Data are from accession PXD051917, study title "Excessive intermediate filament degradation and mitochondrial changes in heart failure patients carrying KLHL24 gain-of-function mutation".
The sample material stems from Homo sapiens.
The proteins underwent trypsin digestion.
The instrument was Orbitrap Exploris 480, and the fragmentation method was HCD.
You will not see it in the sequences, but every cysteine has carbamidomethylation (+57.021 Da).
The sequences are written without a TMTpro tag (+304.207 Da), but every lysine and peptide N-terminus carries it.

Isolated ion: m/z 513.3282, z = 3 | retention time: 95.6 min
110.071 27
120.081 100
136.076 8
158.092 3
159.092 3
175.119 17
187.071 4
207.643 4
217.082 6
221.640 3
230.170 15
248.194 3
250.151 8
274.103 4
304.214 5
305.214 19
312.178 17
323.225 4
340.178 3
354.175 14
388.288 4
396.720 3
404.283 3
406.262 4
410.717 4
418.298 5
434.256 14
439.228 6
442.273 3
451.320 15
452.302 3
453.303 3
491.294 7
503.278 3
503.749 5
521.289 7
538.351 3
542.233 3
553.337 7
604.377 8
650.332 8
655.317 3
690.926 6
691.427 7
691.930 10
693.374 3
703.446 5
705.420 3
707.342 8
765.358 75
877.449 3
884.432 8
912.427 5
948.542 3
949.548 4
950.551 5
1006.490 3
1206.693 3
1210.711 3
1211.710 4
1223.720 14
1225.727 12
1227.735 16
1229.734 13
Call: WLVIDRK
Estimated probability: 90%
Other contenders: none found
Mods: only the fixed ones; Formula: C60[13C]14H122N14[15N]4O16; Calculated monoisotopic mass: 1536.9637 Da; Error: -0.6 ppm; Share of listed intensity explained: 11%; Bond coverage: 5 of 6; Residues the ladder does not order: I4-D5
Peak assignments:
| m/z | ion |
|---|---|
| 159.092 | immonium W |
| 304.214 | y2 2+ |
| 305.214 | intact tag |
| 451.320 | y1 |
| 491.294 | b1 |
| 604.377 | b2 |
| 703.446 | b3 |
| 705.420 | y3-NH3 |